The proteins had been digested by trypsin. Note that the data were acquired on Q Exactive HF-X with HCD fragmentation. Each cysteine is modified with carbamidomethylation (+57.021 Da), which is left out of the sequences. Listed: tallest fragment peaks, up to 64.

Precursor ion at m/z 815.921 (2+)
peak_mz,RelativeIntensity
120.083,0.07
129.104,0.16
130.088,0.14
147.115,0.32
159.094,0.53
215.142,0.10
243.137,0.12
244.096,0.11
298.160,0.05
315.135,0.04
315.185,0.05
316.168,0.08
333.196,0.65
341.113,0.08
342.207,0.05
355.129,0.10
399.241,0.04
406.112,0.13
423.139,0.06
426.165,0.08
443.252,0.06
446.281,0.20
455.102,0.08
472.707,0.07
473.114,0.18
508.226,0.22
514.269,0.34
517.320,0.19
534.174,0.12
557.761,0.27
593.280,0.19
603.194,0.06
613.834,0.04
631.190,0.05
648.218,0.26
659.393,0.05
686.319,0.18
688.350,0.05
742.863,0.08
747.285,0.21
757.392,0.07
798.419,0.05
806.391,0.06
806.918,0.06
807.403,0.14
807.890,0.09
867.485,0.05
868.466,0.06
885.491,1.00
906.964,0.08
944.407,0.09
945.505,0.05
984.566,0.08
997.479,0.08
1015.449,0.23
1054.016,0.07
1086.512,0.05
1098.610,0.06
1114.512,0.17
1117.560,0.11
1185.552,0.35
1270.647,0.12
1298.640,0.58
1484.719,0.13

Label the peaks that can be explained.
147.12 y1 +K | 333.20 y2 +W | 446.28 y3 +L | 517.32 y4 +A | 1117.56 y10 | 399.24 b3 +RLE | 514.27 b4 +D | 686.32 b6 +GD | 944.41 b8 +EE | 472.71 b8++ | 1015.45 b9 +A | 508.23 b9++ | 1114.51 b10 +V | 557.76 b10++ | 1185.55 b11 +A | 593.28 b11++ | 1298.64 b12 +L | 1484.72 b13 +W | 742.86 b13++ | 129.10 y1-H2O | 130.09 y1-NH3 | 315.19 y2-H2O | 316.17 y2-NH3 | 1086.51 a10 | 1270.65 a12 | 806.92 p-H2O++ | 807.40 p-NH3++ | 215.14 int. LE-CO | 243.14 int. LE | 159.09 imm W

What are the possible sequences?
  RLEDGDEEAVALWK: 99%